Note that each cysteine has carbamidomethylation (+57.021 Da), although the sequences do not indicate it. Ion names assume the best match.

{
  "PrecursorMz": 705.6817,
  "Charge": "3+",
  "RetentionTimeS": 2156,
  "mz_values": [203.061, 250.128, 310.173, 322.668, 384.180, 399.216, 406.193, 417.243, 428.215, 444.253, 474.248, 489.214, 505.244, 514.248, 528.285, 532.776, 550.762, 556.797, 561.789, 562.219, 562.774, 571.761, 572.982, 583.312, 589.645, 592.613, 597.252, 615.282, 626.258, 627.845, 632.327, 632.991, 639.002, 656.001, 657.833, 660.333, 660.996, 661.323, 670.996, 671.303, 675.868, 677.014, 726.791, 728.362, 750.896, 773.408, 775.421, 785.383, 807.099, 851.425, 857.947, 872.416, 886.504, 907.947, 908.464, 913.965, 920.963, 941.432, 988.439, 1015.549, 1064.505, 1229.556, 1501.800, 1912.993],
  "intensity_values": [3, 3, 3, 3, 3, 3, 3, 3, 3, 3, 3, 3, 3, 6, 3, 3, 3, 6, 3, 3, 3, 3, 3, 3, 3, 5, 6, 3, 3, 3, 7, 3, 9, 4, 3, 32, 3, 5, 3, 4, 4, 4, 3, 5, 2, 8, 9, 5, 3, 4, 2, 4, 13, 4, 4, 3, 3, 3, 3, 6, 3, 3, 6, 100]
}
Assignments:
417.243: y3
660.333: y5
773.408: y6
886.504: y7
1015.549: y8
750.896: y12²⁺
908.464: y15²⁺
1912.993: y16
550.762: b10²⁺
1229.556: b11
615.282: b11²⁺
728.362: b13²⁺
785.383: b14²⁺
528.285: y4-H2O
597.252: b6-H2O
Potential peptides:
- SDPESVDKELELLNEELR (0.99)
Modifications: none
Formula: C89H147N23O36
Share of listed intensity explained: 53%
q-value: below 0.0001
Residues the ladder does not order: S1-D2, E4-V6, D7-L10, E16-R18

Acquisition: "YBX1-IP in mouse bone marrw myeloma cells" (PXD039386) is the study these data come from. Sampled organism(s): Mus musculus. The sample: material: bone marrow myeloma cells; treatment: immunoprecipitation with anti-YBX1 antibody; extract: YBX1 immunoprecipitate, in-gel trypsin digest. Digested with trypsin. Spectra were acquired by CID fragmentation; the instrument was Q Exactive HF.